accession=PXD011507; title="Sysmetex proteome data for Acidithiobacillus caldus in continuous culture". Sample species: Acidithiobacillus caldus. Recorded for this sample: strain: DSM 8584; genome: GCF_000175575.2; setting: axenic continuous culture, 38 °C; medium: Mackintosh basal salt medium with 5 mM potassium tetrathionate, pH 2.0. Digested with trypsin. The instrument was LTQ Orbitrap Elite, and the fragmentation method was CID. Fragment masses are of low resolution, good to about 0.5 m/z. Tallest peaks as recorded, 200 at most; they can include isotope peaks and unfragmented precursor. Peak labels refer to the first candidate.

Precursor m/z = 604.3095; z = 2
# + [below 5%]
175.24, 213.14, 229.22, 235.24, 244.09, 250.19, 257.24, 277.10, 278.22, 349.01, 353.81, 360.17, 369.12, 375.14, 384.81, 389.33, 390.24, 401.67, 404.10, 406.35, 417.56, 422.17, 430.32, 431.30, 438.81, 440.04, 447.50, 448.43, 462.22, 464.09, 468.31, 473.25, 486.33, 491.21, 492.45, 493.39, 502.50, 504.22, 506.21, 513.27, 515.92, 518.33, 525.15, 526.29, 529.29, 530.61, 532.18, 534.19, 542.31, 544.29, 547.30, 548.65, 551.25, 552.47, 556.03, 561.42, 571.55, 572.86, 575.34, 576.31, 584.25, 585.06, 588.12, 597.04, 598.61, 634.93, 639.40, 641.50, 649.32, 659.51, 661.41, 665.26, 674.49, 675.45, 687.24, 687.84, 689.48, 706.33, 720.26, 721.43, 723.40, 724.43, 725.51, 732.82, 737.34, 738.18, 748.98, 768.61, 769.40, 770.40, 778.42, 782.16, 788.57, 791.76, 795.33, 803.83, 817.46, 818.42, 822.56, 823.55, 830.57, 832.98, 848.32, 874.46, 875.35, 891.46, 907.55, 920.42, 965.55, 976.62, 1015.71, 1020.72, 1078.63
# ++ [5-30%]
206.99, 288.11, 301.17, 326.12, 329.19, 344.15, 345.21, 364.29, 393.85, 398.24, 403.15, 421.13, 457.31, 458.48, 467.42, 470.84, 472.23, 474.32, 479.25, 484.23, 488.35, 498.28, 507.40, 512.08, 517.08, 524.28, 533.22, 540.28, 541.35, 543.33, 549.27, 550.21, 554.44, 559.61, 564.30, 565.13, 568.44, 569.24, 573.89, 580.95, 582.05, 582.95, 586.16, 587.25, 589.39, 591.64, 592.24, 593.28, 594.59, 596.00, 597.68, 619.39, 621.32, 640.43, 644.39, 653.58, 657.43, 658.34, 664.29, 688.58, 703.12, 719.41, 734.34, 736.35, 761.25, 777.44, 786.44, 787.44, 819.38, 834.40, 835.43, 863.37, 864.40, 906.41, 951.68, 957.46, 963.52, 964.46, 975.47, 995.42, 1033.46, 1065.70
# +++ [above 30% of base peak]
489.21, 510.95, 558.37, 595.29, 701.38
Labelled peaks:
- y2 +LR, 288.11
- y3 +G, 345.21
- y4 +E, 474.32
- y5 +I, 587.25
- y6 +G, 644.39
- y7 +G, 701.38
- y8 +Y, 864.40
- y10++ +NS, 533.22
- b3 +[Carbamyl]-VNS, 344.15
- b4 +Y, 507.40
- b5 +G, 564.30
- b6 +G, 621.32
- b7 +I, 734.34
- b8 +E, 863.37
- b9 +G, 920.42
- b10 +L, 1033.46
- y4-NH3, 457.31
- b3-H2O, 326.12
- b4-H2O, 489.21
- a4, 479.25
- p-H2O++, 595.29
- b5 iso1, 565.13
- y5 iso1, 588.12
Plausible peptides:
* [Carbamyl]-VNSYGGIEGLR: strong, 90%
Molecular formula: C51H82N16O18; Calculated monoisotopic mass: 1206.5993 Da; Mass error: +4.3 ppm; Explained intensity: 30%; Cleavages seen: 9 of 10; From protein: Porin (BAE27_08655, A0A1E7YM41); Position in protein: 286-296; Residues the ladder does not order: N2-S3